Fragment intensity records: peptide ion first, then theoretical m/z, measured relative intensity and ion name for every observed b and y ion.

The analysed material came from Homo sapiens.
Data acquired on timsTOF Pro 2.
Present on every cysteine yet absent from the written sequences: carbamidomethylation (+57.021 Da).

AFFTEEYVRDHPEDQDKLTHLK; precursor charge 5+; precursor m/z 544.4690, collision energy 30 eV
-----
> (397.256,52) "y3"
> (498.303,81) "y4"
> (549.301,96) "y9++"
> (611.388,57) "y5"
> (613.822,100) "y10++"
> (629.791,8) "b10++"
> (662.349,100) "y11++"
> (739.482,26) "y6"
> (788.392,85) "y13++"
> (811.368,47) "b13++"
> (854.509,34) "y7"
> (915.977,69) "y15++"
> (990.424,59) "b16++"
> (1062.029,61) "y17++"
> (1097.595,45) "y9"
-----

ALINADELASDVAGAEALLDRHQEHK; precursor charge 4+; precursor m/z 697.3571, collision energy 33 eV
-----
> (284.172,49) "y2"
> (298.213,51) "b3"
> (412.255,5) "b4"
> (483.293,49) "b5"
> (541.273,39) "y4"
> (623.836,65) "y10++"
> (688.357,58) "y11++"
> (727.362,33) "b7"
> (752.387,54) "y13++"
> (787.905,55) "y14++"
> (837.440,36) "y15++"
> (840.446,37) "b8"
> (894.953,100) "y16++"
> (911.483,35) "b9"
> (938.469,40) "y17++"
> (949.460,7) "y7"
> (973.988,62) "y18++"
> (998.515,37) "b10"
> (1030.530,13) "y19++"
> (1095.051,25) "y20++"
> (1113.542,44) "b11"
> (1152.564,61) "y21++"
-----

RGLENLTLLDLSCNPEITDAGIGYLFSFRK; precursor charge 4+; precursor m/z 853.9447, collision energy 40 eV
-----
> (342.195,38) "b6++"
> (392.719,17) "b7++"
> (449.261,75) "b8++"
> (505.803,53) "b9++"
> (509.279,40) "y8++"
> (537.314,39) "y4"
> (563.317,60) "b10++"
> (570.299,35) "b5"
> (619.859,64) "b11++"
> (629.851,63) "y11++"
> (663.375,17) "b12++"
> (683.383,30) "b6"
> (684.383,18) "y5"
> (687.364,63) "y12++"
> (784.431,50) "b7"
> (794.430,40) "y14++"
> (797.467,50) "y6"
> (848.938,88) "b15++"
> (858.951,58) "y15++"
> (897.515,31) "b8"
> (907.478,100) "y16++"
> (960.530,47) "y7"
> (964.499,44) "y17++"
> (1010.599,45) "b9"
> (1017.552,37) "y8"
> (1044.515,12) "y18++"
> (1088.031,52) "y19++"
> (1125.626,55) "b10"
> (1130.636,21) "y9"
> (1144.573,44) "y20++"
> (1187.657,19) "y10"
> (1202.086,44) "y21++"
> (1238.710,42) "b11"
> (1258.628,13) "y22++"
> (1325.742,46) "b12"
> (1365.694,48) "y24++"
> (1373.721,27) "y12"
> (1474.769,21) "y13"
-----

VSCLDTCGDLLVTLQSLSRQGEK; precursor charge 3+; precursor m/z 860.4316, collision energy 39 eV
-----
> (347.138,36) "b3"
> (460.222,36) "b4"
> (516.775,42) "y9++"
> (573.317,64) "y10++"
> (575.249,32) "b5"
> (673.375,42) "y12++"
> (676.297,49) "b6"
> (704.369,35) "y6"
> (729.917,41) "y13++"
> (786.459,40) "y14++"
> (817.453,19) "y7"
> (836.328,33) "b7"
> (843.973,29) "y15++"
> (872.484,32) "y16++"
> (893.349,35) "b8"
> (952.499,29) "y17++"
> (1003.023,39) "y18++"
> (1032.543,31) "y9"
> (1060.030,45) "b19++"
> (1060.536,100) "y19++"
> (1117.078,31) "y20++"
> (1121.460,27) "b10"
> (1145.627,10) "y10"
> (1197.094,49) "y21++"
> (1217.091,55) "b22++"
> (1234.544,11) "b11"
> (1240.610,23) "y22++"
> (1246.675,20) "y11"
> (1333.613,20) "b12"
> (1345.743,8) "y12"
> (1571.911,12) "y14"
-----

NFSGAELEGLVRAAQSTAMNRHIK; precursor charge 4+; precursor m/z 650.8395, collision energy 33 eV
-----
> (262.119,29) "b2"
> (553.357,38) "y4"
> (593.311,77) "y10++"
> (628.830,61) "y11++"
> (664.349,46) "y12++"
> (667.400,26) "y5"
> (798.440,41) "y6"
> (848.475,52) "y15++"
> (869.477,100) "y7"
> (876.986,83) "y16++"
> (941.507,52) "y17++"
> (970.525,25) "y8"
> (998.049,32) "y18++"
> (1057.557,49) "y9"
> (1062.571,46) "y19++"
> (1126.600,19) "y21++"
-----

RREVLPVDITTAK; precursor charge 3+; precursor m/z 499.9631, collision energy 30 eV
-----
> (218.150,42) "y2"
> (319.198,65) "y3"
> (327.706,43) "b5++"
> (376.232,59) "b6++"
> (420.245,29) "y4"
> (483.280,100) "b8++"
> (533.329,32) "y5"
> (539.822,42) "b9++"
> (590.346,53) "b10++"
> (640.870,53) "b11++"
> (648.356,25) "y6"
> (676.388,50) "b12++"
> (747.425,34) "y7"
> (965.553,33) "b8"
-----